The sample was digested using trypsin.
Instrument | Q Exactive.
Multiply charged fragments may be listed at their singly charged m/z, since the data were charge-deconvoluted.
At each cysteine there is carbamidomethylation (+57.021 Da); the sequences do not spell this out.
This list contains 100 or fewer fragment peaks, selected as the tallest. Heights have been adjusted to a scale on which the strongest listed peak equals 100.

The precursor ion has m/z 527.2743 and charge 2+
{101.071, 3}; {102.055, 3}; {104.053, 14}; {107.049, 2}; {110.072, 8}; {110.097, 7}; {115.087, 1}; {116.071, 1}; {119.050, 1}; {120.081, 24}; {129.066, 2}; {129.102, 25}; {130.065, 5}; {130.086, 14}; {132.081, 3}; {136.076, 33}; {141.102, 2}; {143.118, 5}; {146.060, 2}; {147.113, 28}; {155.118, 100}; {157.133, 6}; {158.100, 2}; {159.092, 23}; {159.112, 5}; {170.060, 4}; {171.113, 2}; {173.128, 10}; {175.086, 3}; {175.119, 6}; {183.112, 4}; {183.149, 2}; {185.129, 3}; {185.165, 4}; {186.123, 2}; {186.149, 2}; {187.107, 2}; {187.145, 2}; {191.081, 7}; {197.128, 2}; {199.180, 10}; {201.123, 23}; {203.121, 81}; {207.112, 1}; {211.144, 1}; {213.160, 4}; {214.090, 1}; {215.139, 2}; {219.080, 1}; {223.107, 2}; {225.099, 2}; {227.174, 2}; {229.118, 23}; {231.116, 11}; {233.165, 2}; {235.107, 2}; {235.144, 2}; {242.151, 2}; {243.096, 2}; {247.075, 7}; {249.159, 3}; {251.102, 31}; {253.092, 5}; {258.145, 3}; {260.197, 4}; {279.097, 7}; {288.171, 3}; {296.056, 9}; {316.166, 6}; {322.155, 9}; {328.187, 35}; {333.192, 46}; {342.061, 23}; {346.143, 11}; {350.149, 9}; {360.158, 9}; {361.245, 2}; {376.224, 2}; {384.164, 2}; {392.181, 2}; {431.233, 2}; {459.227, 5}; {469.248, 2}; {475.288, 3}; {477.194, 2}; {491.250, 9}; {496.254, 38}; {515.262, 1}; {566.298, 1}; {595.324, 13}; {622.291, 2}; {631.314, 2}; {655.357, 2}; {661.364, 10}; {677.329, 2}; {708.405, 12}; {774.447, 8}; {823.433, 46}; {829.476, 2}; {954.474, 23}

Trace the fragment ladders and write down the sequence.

Neutral precursor mass: 1052.534 Da, from m/z 527.2743 at charge 2+.

In the y series, reading runs from the C-terminus and begins at water plus a proton (19.018):
y1 147.113: +128.095 = K
y2 333.192: +186.079 = W
y3 496.254: +163.062 = Y
y4 595.324: +99.070 = V
y5 708.405: +113.081 = L/I
y6 823.433: +115.028 = D
y7 954.474: +131.041 = M
End of the y ladder to MH+: 99.07 = V

b series from the N-terminal end, starting value H+ (1.007):
b2 231.116: +230.109 = a gap that fits E + T, or M + V (order open)
b3 346.143: +115.027 = D
b4 459.227: +113.084 = L/I

Match = VMDLVYWK, mass (calc.) = 1052.536 Da. Telling L from I takes more than these masses.

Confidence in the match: 0.99
Peak assignments: 203.121 a2, 823.433 y6, 333.192 y2, 496.254 y3, 328.187 internal DLV, 136.076 Imm-Y, 147.113 y1, 129.102 y1-H2O, 954.474 y7, 229.118 internal DL, 159.092 Imm-W, 201.123 internal DL-CO, 104.053 Imm-M, 130.086 y1-NH3, 595.324 y4, 708.405 y5, 346.143 b3, 231.116 b2, 491.250 internal DLVY, 350.149 internal YW, 360.158 internal MDL, 322.155 internal YW-CO, 247.075 internal MD, 316.166 y2-NH3, 459.227 b4, 185.165 internal LV-CO, 213.160 internal LV, 431.233 a4, 376.224 internal LVY, 219.080 internal MD-CO